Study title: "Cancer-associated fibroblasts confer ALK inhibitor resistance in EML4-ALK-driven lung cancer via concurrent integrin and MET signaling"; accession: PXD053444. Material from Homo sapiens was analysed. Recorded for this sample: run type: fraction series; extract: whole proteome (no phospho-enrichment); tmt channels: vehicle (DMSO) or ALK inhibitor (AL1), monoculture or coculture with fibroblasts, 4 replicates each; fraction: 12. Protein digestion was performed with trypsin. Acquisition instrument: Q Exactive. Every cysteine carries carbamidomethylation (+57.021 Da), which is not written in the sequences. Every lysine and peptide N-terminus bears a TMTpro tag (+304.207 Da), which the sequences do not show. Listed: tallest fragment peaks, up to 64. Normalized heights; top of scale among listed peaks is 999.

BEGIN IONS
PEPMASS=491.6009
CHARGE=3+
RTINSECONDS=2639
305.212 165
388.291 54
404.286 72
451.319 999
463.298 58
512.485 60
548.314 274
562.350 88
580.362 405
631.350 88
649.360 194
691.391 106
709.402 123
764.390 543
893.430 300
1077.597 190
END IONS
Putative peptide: WGTDEEK - very strong
Monoisotopic mass: 1471.7804 Da | Share of listed intensity explained: 90% | Source protein: Annexin A5 (ANXA5, P08758) | Organism: Homo sapiens
Matched peaks: 305.212: cleaved tag, 451.319: y1, 463.298: a1, 548.314: b2, 562.350: y2-18, 580.362: y2, 631.350: b3-18, 649.360: b3, 691.391: y3-18, 709.402: y3, 764.390: b4, 893.430: b5